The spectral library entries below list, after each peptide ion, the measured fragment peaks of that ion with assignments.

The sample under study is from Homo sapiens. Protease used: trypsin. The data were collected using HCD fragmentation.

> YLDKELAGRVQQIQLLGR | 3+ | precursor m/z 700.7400
m/z=129.102 | h=21.5
m/z=136.076 | h=47.5 | id=imm(Y)
m/z=175.119 | h=17.4 | id=y1
m/z=209.092 | h=6.7
m/z=215.139 | h=6.9
m/z=226.119 | h=23.9
m/z=244.129 | h=14.0 | id=int(DK)
m/z=249.160 | h=55.7 | id=a2
m/z=277.155 | h=13.2 | id=b2
m/z=285.156 | h=5.3
m/z=373.172 | h=5.4 | id=int(DKE)
m/z=392.181 | h=8.9 | id=b3
m/z=423.197 | h=5.5
m/z=458.237 | h=17.7
m/z=458.309 | h=8.1 | id=y4
m/z=486.257 | h=5.9 | id=int(LDKE)
m/z=570.346 | h=7.9 | id=y15+++
m/z=586.371 | h=9.4 | id=y5
m/z=587.295 | h=9.0
m/z=631.306 | h=8.2 | id=b5-H2O
m/z=633.336 | h=6.2
m/z=634.386 | h=26.5 | id=y11++
m/z=649.319 | h=11.7 | id=b5
m/z=669.903 | h=52.2 | id=y12++
m/z=695.065 | h=6.7 | id=parent-NH3+++
m/z=726.444 | h=100.0 | id=y13++
m/z=740.369 | h=36.7
m/z=746.423 | h=13.5
m/z=781.963 | h=10.2 | id=y14-H2O++
m/z=782.459 | h=10.8 | id=y14-NH3++
m/z=790.966 | h=97.2 | id=y14++
m/z=827.511 | h=7.5 | id=y7
m/z=855.013 | h=43.8 | id=y15++
m/z=859.497 | h=5.2
m/z=894.412 | h=6.0
m/z=904.015 | h=6.2 | id=y16-NH3++
m/z=912.529 | h=71.9 | id=y16++
m/z=955.566 | h=6.2 | id=y8
m/z=969.069 | h=6.8 | id=y17++
m/z=1054.630 | h=8.7 | id=y9
Probability correct: 90%

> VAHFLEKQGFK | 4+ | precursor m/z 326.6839
m/z=110.072 | h=14.3 | id=imm(H)
m/z=120.081 | h=26.7 | id=imm(F)
m/z=129.102 | h=34.4 | id=y1-H2O
m/z=130.086 | h=9.4 | id=y1-NH3
m/z=136.087 | h=4.1
m/z=147.113 | h=12.7 | id=y1
m/z=166.061 | h=6.7
m/z=174.992 | h=100.0
m/z=175.119 | h=3.9
m/z=181.108 | h=10.0
m/z=192.077 | h=12.8
m/z=209.103 | h=37.3
m/z=213.992 | h=3.8
m/z=230.011 | h=3.8
m/z=233.164 | h=12.1
m/z=240.134 | h=8.8 | id=y4++
m/z=251.000 | h=29.5
m/z=261.159 | h=3.8
m/z=266.977 | h=15.4
m/z=285.134 | h=5.5
m/z=308.987 | h=12.4
m/z=333.155 | h=3.9 | id=int(QGF)
m/z=347.204 | h=9.3
m/z=351.203 | h=14.1 | id=y3
m/z=356.172 | h=21.4 | id=int(AHF)
m/z=372.867 | h=5.5
m/z=378.541 | h=16.2 | id=y9+++
m/z=396.545 | h=6.4
m/z=402.220 | h=18.7 | id=y10+++
m/z=425.243 | h=4.3 | id=y7++
m/z=433.256 | h=11.2
m/z=461.251 | h=6.2 | id=y4-H2O
m/z=462.235 | h=14.1 | id=y4-NH3
m/z=469.256 | h=6.1 | id=int(AHFL)
m/z=479.261 | h=9.3 | id=y4
m/z=498.779 | h=14.9 | id=y8++
m/z=567.304 | h=4.3 | id=y9++
m/z=598.298 | h=6.3
m/z=607.356 | h=7.2 | id=y5
m/z=736.396 | h=9.5 | id=y6
Probability correct: 99%

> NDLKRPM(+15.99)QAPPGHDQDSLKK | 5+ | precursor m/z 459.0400
m/z=110.072 | h=26.7 | id=imm(H)
m/z=129.103 | h=100.0 | id=y1-H2O
m/z=130.086 | h=19.6 | id=y1-NH3
m/z=147.113 | h=25.0 | id=y1
m/z=184.072 | h=7.1
m/z=201.124 | h=9.3 | id=int(SL)
m/z=230.078 | h=24.2 | id=b2
m/z=238.166 | h=11.3 | id=y4++
m/z=254.161 | h=33.7 | id=int(RP)
m/z=275.208 | h=8.7 | id=y2
m/z=350.876 | h=6.6
m/z=368.886 | h=7.5
m/z=408.669 | h=7.1
m/z=422.899 | h=28.1
m/z=475.324 | h=8.3 | id=y4
m/z=485.754 | h=10.5 | id=y8++
m/z=499.247 | h=6.6
m/z=513.259 | h=6.6
m/z=514.261 | h=7.3 | id=y9++
m/z=519.574 | h=6.4
m/z=527.266 | h=6.7 | id=b9-NH3++
m/z=529.256 | h=9.6 | id=int(RPM(+15.99)Q)
m/z=536.273 | h=6.4
m/z=547.266 | h=22.3
m/z=560.309 | h=6.0
m/z=562.789 | h=32.2 | id=y10++
m/z=600.284 | h=6.0
m/z=610.328 | h=6.2 | id=b5-NH3
m/z=611.317 | h=20.3 | id=y11++
m/z=611.818 | h=22.5 | id=y11++ iso1
m/z=646.833 | h=6.3 | id=y12++
m/z=650.247 | h=7.3
m/z=650.671 | h=6.8
m/z=700.396 | h=7.7 | id=y6-H2O
m/z=747.303 | h=6.5
m/z=748.310 | h=7.1
m/z=757.238 | h=6.3
m/z=833.443 | h=8.9 | id=y7
m/z=850.373 | h=7.1
m/z=1523.652 | h=6.6
Probability correct: 90%

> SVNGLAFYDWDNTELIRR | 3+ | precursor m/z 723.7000
m/z=120.081 | h=14.8 | id=imm(F)
m/z=129.102 | h=9.9
m/z=136.076 | h=15.4 | id=imm(Y)
m/z=159.092 | h=4.8 | id=imm(W)
m/z=159.113 | h=77.4 | id=a2
m/z=172.072 | h=11.6 | id=int(NG)
m/z=175.119 | h=18.3 | id=y1
m/z=187.108 | h=24.9 | id=b2
m/z=242.149 | h=3.3 | id=int(GLA)
m/z=244.165 | h=3.4
m/z=257.161 | h=3.3
m/z=285.156 | h=16.5 | id=int(NGL)
m/z=299.135 | h=6.1
m/z=301.150 | h=3.2 | id=b3
m/z=358.171 | h=7.2 | id=b4
m/z=386.215 | h=6.5
m/z=426.234 | h=3.6
m/z=451.265 | h=20.7 | id=y7++
m/z=548.233 | h=4.0
m/z=601.818 | h=52.8 | id=y9++
m/z=606.302 | h=10.3
m/z=659.332 | h=10.3 | id=y10++
m/z=714.357 | h=3.4
m/z=733.403 | h=6.2
m/z=740.862 | h=21.1 | id=y11++
m/z=769.364 | h=8.8
m/z=770.373 | h=9.2
m/z=814.396 | h=57.8 | id=y12++
m/z=849.915 | h=100.0 | id=y13++
m/z=901.520 | h=8.8 | id=y7
m/z=906.455 | h=16.0 | id=y14++
m/z=934.968 | h=35.7 | id=y15++
m/z=936.482 | h=10.8
m/z=939.964 | h=3.6
m/z=983.480 | h=18.6 | id=y16-NH3++
m/z=989.438 | h=3.2
m/z=991.991 | h=86.1 | id=y16++
m/z=1084.487 | h=6.1
m/z=1085.481 | h=12.5
m/z=1186.602 | h=3.4
Probability correct: 90%

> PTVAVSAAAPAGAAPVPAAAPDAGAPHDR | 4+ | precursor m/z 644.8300
m/z=141.102 | h=12.3 | id=int(AP-CO)
m/z=169.097 | h=25.7 | id=int(AP)
m/z=169.133 | h=24.6 | id=int(PV-CO)
m/z=175.118 | h=9.2 | id=y1
m/z=197.128 | h=12.3 | id=int(PV)
m/z=226.118 | h=36.3 | id=int(PAG)
m/z=240.134 | h=35.9 | id=int(AAP)
m/z=283.176 | h=11.2
m/z=297.155 | h=19.9 | id=int(APAG)
m/z=311.171 | h=39.8 | id=int(AAAP)
m/z=349.197 | h=9.5
m/z=368.192 | h=17.8 | id=int(PAGAA)
m/z=369.214 | h=11.6 | id=b4
m/z=415.871 | h=16.5 | id=y13+++
m/z=433.241 | h=12.9
m/z=468.218 | h=33.9 | id=y9++
m/z=468.281 | h=11.1 | id=b5
m/z=468.707 | h=10.9
m/z=497.270 | h=19.6
m/z=507.290 | h=8.6 | id=int(PVPAAA)
m/z=524.257 | h=25.7 | id=y4
m/z=532.789 | h=10.9
m/z=564.315 | h=17.8
m/z=623.301 | h=88.0 | id=y13++
m/z=626.349 | h=10.5 | id=b7
m/z=651.337 | h=7.8
m/z=652.314 | h=14.0 | id=y6
m/z=679.374 | h=13.9 | id=b8-H2O
m/z=697.387 | h=19.3 | id=b8
m/z=721.360 | h=9.9 | id=y15++
m/z=723.349 | h=24.3 | id=y7
m/z=750.413 | h=16.8 | id=b9-H2O
m/z=768.423 | h=38.0 | id=b9
m/z=874.475 | h=10.3
m/z=905.457 | h=9.8
m/z=935.431 | h=100.0 | id=y9
m/z=993.536 | h=10.7 | id=b12
m/z=1006.472 | h=14.9 | id=y10
m/z=1077.503 | h=13.0 | id=y11
m/z=1245.597 | h=35.9 | id=y13
Probability correct: 90%